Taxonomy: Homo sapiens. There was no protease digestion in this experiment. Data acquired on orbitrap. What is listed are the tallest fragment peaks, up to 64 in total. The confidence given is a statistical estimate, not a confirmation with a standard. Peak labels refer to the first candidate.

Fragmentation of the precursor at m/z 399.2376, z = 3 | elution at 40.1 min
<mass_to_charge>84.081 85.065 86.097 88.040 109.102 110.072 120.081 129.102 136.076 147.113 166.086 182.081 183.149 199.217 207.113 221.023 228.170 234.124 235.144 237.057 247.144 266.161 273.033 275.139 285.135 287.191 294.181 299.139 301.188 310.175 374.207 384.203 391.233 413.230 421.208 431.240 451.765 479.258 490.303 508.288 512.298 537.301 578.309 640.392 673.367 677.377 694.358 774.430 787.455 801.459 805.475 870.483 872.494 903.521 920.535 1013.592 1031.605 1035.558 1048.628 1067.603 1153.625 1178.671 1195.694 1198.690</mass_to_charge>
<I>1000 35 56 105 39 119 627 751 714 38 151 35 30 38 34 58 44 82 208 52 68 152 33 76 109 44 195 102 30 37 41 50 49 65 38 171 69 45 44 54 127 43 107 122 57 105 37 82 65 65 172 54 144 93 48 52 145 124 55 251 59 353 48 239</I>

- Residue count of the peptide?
  Residue count: 9.

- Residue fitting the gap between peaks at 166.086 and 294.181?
  Taking the difference yields 128.095, in agreement with lysine (K), residue mass 128.095.

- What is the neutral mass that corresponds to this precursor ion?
  It comes to 1194.691 Da, via (m/z − 1.00728) × 3.

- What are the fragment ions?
  166.086: y1; 294.181: y2; 431.240: y3; 578.309: y4; 677.377: y5; 805.475: y6; 1067.603: y8; 391.233: b3; 451.765: b7++; 413.230: y3-H2O; 275.139: b2-NH3; 374.207: b3-NH3; 301.188: b5-NH3++; 1013.592: b8-NH3; 1195.694: precursor; 384.203: int. VFH; 490.303: int. YVKV; 512.298: int. KVFH; 84.081: Imm-K-NH3; 110.072: Imm-H; 120.081: Imm-F; 136.076: Imm-Y

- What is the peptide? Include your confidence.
  * KYVKVFHKF	very high
Likely co-fragmented peptide: YYAKEIHKF, 3+, precursor 400.21. Ions: 673.367: y5; 801.459: y6; 872.494: y7; 1035.558: y8